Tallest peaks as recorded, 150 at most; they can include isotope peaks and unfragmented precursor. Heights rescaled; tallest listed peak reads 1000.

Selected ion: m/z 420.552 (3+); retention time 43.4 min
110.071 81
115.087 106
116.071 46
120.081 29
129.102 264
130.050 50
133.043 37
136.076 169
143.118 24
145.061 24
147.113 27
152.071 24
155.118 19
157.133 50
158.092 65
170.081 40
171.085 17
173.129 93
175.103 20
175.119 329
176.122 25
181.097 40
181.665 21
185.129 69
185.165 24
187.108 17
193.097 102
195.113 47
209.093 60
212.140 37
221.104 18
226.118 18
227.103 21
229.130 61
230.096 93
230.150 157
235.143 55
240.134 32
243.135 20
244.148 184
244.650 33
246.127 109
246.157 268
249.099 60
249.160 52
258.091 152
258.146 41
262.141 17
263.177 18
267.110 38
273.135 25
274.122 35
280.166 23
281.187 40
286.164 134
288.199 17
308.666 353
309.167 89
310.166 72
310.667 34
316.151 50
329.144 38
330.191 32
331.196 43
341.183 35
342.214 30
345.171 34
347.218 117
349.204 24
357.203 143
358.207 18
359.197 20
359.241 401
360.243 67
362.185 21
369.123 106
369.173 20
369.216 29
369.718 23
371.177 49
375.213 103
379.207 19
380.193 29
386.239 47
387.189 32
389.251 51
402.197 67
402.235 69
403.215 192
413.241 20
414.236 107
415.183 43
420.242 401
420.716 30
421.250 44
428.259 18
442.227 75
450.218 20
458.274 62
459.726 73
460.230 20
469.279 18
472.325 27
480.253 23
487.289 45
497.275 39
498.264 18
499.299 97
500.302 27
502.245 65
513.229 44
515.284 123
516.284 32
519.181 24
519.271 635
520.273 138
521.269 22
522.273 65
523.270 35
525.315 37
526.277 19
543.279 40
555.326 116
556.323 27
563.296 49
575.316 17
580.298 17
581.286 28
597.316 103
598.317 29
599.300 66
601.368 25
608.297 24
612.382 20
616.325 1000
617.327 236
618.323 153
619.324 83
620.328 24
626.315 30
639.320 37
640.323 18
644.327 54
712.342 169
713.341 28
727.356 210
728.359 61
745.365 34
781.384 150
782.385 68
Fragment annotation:
- immonium H, 110.071
- immonium Y, 136.076
- y1-NH3, 158.092
- y1, 175.119
- y1+i, 176.122
- a2, 185.165
- b4(2+), 240.134
- y3, 389.251
- y8(2+), 459.726
- y8(2+)+i, 460.230
- y6, 618.323
- y6+i, 619.324
- y6+2i, 620.328
- y7, 781.384
- y7+i, 782.385
Proposed sequence: VLEHYGGDITR, probability 0.90
Modified residues: none; Monoisotopic mass: 1258.6306 Da; Protein: Probable transmembrane alkane 1-monooxygenase AlkB (Alkane 1-hydroxylase) (Lauric acid omega-hydroxylase) (Omega-hydroxylase) (Fatty acid omega-hydroxylase) (Alkane hydroxylase-rubredoxin) (alkB, O05895); Organism: Mycobacterium tuberculosis

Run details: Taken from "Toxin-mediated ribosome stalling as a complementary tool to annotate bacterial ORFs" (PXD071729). The sample analysed here came from Mycobacterium tuberculosis H37Rv. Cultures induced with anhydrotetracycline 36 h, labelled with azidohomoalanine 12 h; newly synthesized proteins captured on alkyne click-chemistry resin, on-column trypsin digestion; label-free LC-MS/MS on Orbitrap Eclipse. The sample was digested using trypsin. Spectra were acquired on Orbitrap Eclipse.